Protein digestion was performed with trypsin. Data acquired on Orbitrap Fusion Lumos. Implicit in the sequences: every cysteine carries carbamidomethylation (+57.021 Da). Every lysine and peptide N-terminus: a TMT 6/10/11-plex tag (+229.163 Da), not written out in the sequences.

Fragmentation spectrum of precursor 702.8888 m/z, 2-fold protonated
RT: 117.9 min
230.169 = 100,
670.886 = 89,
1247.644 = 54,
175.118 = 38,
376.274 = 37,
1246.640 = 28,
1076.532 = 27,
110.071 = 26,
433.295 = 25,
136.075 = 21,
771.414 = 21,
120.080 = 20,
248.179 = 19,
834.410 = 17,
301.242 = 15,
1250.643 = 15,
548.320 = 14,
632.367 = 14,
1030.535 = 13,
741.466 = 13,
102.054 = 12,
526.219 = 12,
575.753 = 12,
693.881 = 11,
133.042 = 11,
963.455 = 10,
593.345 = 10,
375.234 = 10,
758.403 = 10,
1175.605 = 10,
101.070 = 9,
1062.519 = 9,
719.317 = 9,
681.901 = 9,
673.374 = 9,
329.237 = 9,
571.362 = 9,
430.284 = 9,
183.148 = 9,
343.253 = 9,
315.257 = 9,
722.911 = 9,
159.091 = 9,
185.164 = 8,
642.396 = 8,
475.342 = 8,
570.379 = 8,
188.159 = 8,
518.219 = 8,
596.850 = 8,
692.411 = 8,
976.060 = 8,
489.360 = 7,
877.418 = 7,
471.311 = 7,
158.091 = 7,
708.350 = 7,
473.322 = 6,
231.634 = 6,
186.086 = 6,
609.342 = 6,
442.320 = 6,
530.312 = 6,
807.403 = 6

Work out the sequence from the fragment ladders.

A neutral mass of 1403.763 Da follows from the precursor at m/z 702.8888 with charge 2+.

y series | from C-terminus | start H2O + H+ (19.018):
y1 175.118: +156.100 = R
y3 375.234: +200.116 = a gap (could be L/I + S, or T + V, in either order)
y 834.410: +459.176 = a gap, not read here
y 963.455: +129.045 = E
y 1076.532: +113.077 = L/I
Last y -> MH+ (whole peptide): 328.24 = V with the terminal +229.16

The b ions, taken from the N-terminus, build up from a proton (1.007):
b1 329.237: +328.230 = V with the terminal +229.16
b2 442.320: +113.083 = L/I
b3 571.362: +129.042 = E
b4 642.396: +71.034 = A
b5 741.466: +99.070 = V
b7 1030.535: +289.069 = a gap (could be C(+57.02) + E, in either order)
Spacing between the final b ion and MH+ minus water: 356.22 = a gap, not read here

Combined: VLEAV{289.069}{200.116}R. These steps give only the mass of each gap. Leu and Ile weigh the same, so both are written L.

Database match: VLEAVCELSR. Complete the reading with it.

The gap of 289.069 is C[Carbamidomethyl]E, calculated 289.073.
The gap of 200.116 is LS, calculated 200.116.
Calculated mass 1403.765 Da; observed 1403.763 Da.

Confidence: near certain, 99%
Fragment annotation:
102.054  E immonium
133.042  C(cam) immonium
158.091  y1-17
175.118  y1
230.169  cleaved tag
301.242  a1
329.237  b1
375.234  y3
442.320  b2
571.362  b3
642.396  b4
693.881  prec-18(2+)
741.466  b5
834.410  y7
963.455  y8
1030.535  b7
1076.532  y9